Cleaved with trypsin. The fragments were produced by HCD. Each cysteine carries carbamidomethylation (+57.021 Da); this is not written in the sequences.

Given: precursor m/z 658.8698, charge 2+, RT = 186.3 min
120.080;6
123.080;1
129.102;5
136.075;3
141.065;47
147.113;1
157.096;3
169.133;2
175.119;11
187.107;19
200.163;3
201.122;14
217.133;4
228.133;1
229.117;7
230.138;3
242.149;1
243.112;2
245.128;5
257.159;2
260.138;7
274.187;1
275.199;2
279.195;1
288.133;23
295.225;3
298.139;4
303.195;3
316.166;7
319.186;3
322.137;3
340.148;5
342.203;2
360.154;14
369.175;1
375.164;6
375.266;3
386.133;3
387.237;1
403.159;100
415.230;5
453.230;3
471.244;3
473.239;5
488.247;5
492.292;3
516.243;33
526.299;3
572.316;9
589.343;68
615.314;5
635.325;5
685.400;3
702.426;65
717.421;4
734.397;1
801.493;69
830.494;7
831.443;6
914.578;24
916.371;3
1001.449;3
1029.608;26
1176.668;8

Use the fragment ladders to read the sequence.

At charge 2+, a precursor m/z of 658.8698 gives a neutral mass of 1315.725 Da.

y series read C-terminus first; origin at water plus a proton (19.018):
y1 175.119: +156.101 = R
y2 274.187: +99.068 = V
y4 492.292: +218.105 = a gap that could be A + F
y5 589.343: +97.051 = P
y6 702.426: +113.083 = L/I
y7 801.493: +99.067 = V
y8 914.578: +113.085 = L/I
y9 1029.608: +115.030 = D
y10 1176.668: +147.060 = F
MH+ exceeds the last y ion by 140.06, corresponding to P with the terminal +43.01

b series read N-terminus first; origin at a proton (1.007):
b1 141.065: +140.058 = P with the terminal +43.01
b2 288.133: +147.068 = F
b3 403.159: +115.026 = D
b4 516.243: +113.084 = L/I
b5 615.314: +99.071 = V

So far the sequence reads [+43.0058]-PFDLVLP[218.105]VR, with masses in place of the unread parts. L = Leu or Ile.

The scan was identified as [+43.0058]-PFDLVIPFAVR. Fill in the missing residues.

Gap 218.105 -> FA (218.106)
The whole peptide comes to 1315.729 Da, against 1315.725 measured.

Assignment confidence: 99%
Identified fragments: immonium F at 120.080 | b1 at 141.065 | y1 at 175.119 | internal DL-28 at 201.122 | internal PF-28 at 217.133 | internal DL at 229.117 | internal PF at 245.128 | y2-17 at 257.159 | a2 at 260.138 | y2 at 274.187 | b2 at 288.133 | internal PFA at 316.166 | a3 at 375.164 | b3 at 403.159 | internal PFAV at 415.230 | a4 at 488.247 | y4 at 492.292 | b4 at 516.243 | y5-17 at 572.316 | y5 at 589.343 | b5 at 615.314 | y6-17 at 685.400 | y6 at 702.426 | y7 at 801.493 | y8 at 914.578 | y9 at 1029.608 | y10 at 1176.668